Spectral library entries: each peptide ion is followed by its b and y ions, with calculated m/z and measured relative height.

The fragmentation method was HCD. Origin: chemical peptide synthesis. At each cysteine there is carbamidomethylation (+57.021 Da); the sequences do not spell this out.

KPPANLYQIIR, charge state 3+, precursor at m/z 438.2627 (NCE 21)
175.119 6 y(1)
201.147 2 y(3)^2
226.155 2 b(2)
254.648 3 b(5)^2
265.176 4 y(4)^2
288.203 12 y(2)
311.190 12 b(6)^2
346.708 10 y(5)^2
392.721 6 b(7)^2
394.245 3 b(4)
401.287 42 y(3)
403.250 2 y(6)^2
456.751 4 b(8)^2
508.288 31 b(5)
529.346 100 y(4)
544.317 2 y(9)^2
592.843 3 y(10)^2
621.372 69 b(6)
692.409 23 y(5)
784.435 10 b(7)
805.493 1 y(6)
912.494 4 b(8)

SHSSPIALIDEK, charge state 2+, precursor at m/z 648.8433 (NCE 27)
147.113 7 y(1)
225.098 100 b(2)
276.155 17 y(2)
312.130 21 b(3)
391.182 13 y(3)
397.214 2 b(8)^2
399.162 11 b(4)
504.266 10 y(4)
605.327 18 y(11)^2
609.299 4 b(6)
617.350 6 y(5)
680.336 6 b(7)
688.388 9 y(6)
793.420 9 b(8)
801.472 3 y(7)
898.524 36 y(8)
906.504 5 b(9)
985.556 31 y(9)
1021.531 11 b(10)
1072.589 77 y(10)
1150.574 4 b(11)

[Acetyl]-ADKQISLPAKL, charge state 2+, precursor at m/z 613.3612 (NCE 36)
132.102 2 y(1)
260.197 61 y(2)
331.234 12 y(3)
357.177 16 b(3)
428.287 100 y(4)
485.235 31 b(4)
499.324 6 y(9)^2
541.371 11 y(5)
598.320 20 b(5)
628.403 19 y(6)
685.352 17 b(6)
741.487 17 y(7)
798.436 16 b(7)
869.545 12 y(8)
966.525 8 b(9)

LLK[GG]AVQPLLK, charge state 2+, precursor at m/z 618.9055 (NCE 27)
147.113 9 y(1)
227.175 12 b(2)
260.197 8 y(2)
373.281 1 y(3)
432.769 3 b(7)^2
469.313 44 b(3)
470.334 36 y(4)
489.311 1 b(8)^2
505.821 100 y(8)^2
540.350 10 b(4)
562.364 41 y(9)^2
598.392 14 y(5)
639.419 10 b(5)
697.461 26 y(6)
767.477 12 b(6)
768.498 75 y(7)
864.530 3 b(7)
977.614 5 b(8)
1010.636 35 y(8)
1090.698 6 b(9)
1123.720 2 y(9)

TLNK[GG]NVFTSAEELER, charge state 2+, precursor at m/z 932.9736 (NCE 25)
175.119 9 y(1)
215.139 4 b(2)
304.162 7 y(2)
329.182 3 b(3)
417.246 7 y(3)
546.288 7 y(4)
571.320 20 b(4)
675.331 11 y(5)
685.363 9 b(5)
746.368 14 y(6)
768.886 16 y(12)^2
784.431 35 b(6)
825.908 57 y(13)^2
833.400 29 y(7)
931.500 13 b(7)
934.448 47 y(8)
1032.547 8 b(8)
1081.516 100 y(9)
1180.584 26 y(10)
1190.616 4 b(10)
1294.627 40 y(11)
1536.765 5 y(12)

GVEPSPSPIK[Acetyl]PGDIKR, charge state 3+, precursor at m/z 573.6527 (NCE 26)
157.097 24 b(2)
286.140 8 b(3)
343.203 8 y(6)^2
416.298 2 y(3)
428.256 3 y(7)^2
533.324 24 y(9)^2
576.840 6 y(10)^2
625.367 48 y(11)^2
668.883 13 y(12)^2
685.399 19 y(6)
717.409 100 y(13)^2
772.920 12 b(15)^2
781.930 8 y(14)^2
855.505 3 y(7)
1065.641 7 y(9)

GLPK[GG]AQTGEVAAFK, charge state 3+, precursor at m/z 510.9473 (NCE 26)
147.113 2 y(1)
171.113 10 b(2)
268.166 3 b(3)
294.181 3 y(2)
365.218 4 y(3)
411.721 2 y(8)^2
436.255 11 y(4)
498.759 2 b(9)^2
510.303 2 b(4)
535.324 10 y(5)
632.338 4 y(11)^2
664.366 6 y(6)
680.865 100 y(12)^2
721.388 8 y(7)
822.436 4 y(8)
1021.531 2 y(10)

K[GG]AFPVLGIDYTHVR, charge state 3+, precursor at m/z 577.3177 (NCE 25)
175.119 12 y(1)
206.127 4 y(3)^2
256.651 4 y(4)^2
274.187 9 y(2)
279.655 4 b(4)^2
314.182 23 b(2)
329.190 3 b(5)^2
338.182 16 y(5)^2
385.732 9 b(6)^2
395.696 25 y(6)^2
411.246 18 y(3)
414.242 18 b(7)^2
452.238 20 y(7)^2
461.251 45 b(3)
470.784 5 b(8)^2
480.749 49 y(8)^2
512.294 32 y(4)
528.298 7 b(9)^2
537.291 34 y(9)^2
558.303 64 b(4)
586.825 4 y(10)^2
609.830 2 b(10)^2
635.351 67 y(11)^2
657.372 83 b(5)
660.353 3 b(11)^2
675.357 42 y(5)
708.885 79 y(12)^2
728.883 5 b(12)^2
744.404 14 y(13)^2
770.456 31 b(6)
778.417 6 b(13)^2
790.384 100 y(6)
827.477 70 b(7)
903.468 14 y(7)
940.561 6 b(8)
960.490 57 y(8)
1055.588 11 b(9)
1073.574 15 y(9)
1172.642 2 y(10)
1218.652 1 b(10)

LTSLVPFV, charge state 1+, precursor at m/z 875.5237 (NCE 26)
215.139 2 b(2)
265.155 5 y(2)
302.171 7 b(3)
362.207 100 y(3)
415.255 26 b(4)
461.276 8 y(4)
514.324 35 b(5)
611.376 2 b(6)
758.445 2 b(7)

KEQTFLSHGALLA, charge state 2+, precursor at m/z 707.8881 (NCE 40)
203.139 14 y(2)
258.145 11 b(2)
386.203 7 b(3)
417.721 3 b(7)^2
486.251 39 b(8)^2
514.762 100 b(9)^2
550.280 34 b(10)^2
579.319 8 y(11)^2
581.341 4 y(6)
634.320 7 b(5)
668.373 2 y(7)
747.404 12 b(6)
834.436 40 b(7)
1099.553 3 b(10)

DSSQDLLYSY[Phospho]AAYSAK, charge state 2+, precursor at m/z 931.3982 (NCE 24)
147.113 3 y(1)
203.066 3 b(2)
218.150 3 y(2)
305.182 15 y(3)
418.157 5 b(4)
468.245 9 y(4)
533.184 16 b(5)
539.282 8 y(5)
610.320 5 y(6)
646.268 24 b(6)
759.352 22 b(7)
786.853 6 y(13)^2
830.369 6 y(14)^2
853.349 10 y(7)
922.415 33 b(8)
940.381 45 y(8)
1009.447 2 b(9)
1103.444 100 y(9)
1216.529 55 y(10)
1329.613 14 y(11)
1394.551 3 b(12)
1444.640 12 y(12)
1557.615 2 b(13)

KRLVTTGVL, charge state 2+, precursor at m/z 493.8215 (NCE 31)
132.102 43 y(1)
231.170 10 y(2)
378.740 16 b(7)^2
428.274 22 b(8)^2
497.356 17 b(4)
598.404 8 b(5)
699.451 10 b(6)
756.473 100 b(7)
855.541 44 b(8)

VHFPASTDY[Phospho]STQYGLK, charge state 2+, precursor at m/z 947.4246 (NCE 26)
147.113 2 y(1)
237.135 69 b(2)
317.218 6 y(3)
384.203 100 b(3)
480.282 5 y(4)
552.293 5 b(5)
608.340 2 y(5)
639.325 2 b(6)
755.827 10 y(13)^2
796.420 2 y(7)
829.361 56 y(14)^2
855.400 2 b(8)
897.890 17 y(15)^2
1039.450 6 y(8)
1154.477 5 y(9)
1255.524 6 y(10)
1342.556 9 y(11)
1413.593 6 y(12)
1414.568 3 b(12)
1510.646 81 y(13)
1657.715 19 y(14)

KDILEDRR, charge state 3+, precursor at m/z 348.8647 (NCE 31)
166.114 38 y(2)^2
175.119 19 y(1)
223.627 25 y(3)^2
244.129 1 b(2)
288.148 3 y(4)^2
331.220 13 y(2)
344.690 18 y(5)^2
357.213 2 b(3)
401.233 51 y(6)^2
446.247 2 y(3)
458.746 100 y(7)^2
575.290 2 y(4)
688.374 2 y(5)